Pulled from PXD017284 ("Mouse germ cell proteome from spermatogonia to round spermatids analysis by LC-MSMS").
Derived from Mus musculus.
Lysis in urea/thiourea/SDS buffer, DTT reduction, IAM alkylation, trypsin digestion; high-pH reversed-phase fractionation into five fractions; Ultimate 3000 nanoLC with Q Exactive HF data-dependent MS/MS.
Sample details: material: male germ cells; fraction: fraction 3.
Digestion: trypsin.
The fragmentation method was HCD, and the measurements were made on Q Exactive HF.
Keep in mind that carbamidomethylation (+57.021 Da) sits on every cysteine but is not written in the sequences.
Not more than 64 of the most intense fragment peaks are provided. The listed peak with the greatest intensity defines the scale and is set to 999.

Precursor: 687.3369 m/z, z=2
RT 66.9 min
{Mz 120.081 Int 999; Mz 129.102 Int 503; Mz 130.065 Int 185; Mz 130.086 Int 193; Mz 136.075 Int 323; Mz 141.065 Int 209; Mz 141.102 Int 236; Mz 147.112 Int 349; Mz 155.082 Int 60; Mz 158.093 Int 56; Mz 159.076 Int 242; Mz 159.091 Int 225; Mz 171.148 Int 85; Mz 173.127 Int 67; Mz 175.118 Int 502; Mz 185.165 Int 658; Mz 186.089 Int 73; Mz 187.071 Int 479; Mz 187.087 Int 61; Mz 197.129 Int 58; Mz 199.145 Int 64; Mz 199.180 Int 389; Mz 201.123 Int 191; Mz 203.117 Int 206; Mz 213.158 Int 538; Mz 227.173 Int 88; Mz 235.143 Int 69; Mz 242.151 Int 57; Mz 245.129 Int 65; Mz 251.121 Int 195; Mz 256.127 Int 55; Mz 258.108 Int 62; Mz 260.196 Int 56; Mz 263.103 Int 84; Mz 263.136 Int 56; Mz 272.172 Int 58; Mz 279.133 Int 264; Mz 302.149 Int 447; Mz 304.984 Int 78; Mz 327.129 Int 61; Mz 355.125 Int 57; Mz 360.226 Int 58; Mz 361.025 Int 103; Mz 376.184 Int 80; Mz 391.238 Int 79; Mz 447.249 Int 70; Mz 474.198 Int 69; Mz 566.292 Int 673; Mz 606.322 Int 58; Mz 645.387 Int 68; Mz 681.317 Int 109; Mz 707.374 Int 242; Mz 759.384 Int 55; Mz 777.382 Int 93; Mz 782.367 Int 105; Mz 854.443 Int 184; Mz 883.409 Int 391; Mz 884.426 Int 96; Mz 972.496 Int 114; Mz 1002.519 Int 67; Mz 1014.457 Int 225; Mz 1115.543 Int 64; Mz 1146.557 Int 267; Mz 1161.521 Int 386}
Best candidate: IVFMTTN(deam)YIDR - almost certain
Elemental formula: C62H96N14O19S | Intensity explained: 41% | Bond coverage: 7 of 10 | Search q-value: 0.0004 | Source protein: Mitochondrial chaperone BCS1 (Bcs1l, Q9CZP5) | Species: Mus musculus | Residues whose order the peaks leave open: I1-V2, Y8-D10
Annotated peaks: 175.118 is y1; 566.292 is y4; 681.317 is y5; 782.367 is y6; 883.409 is y7; 1014.457 is y8; 1161.521 is y9; 213.158 is b2; 360.226 is b3; 158.093 is y1-NH3; 185.165 is a2; 120.081 is imm(F); 136.075 is imm(Y)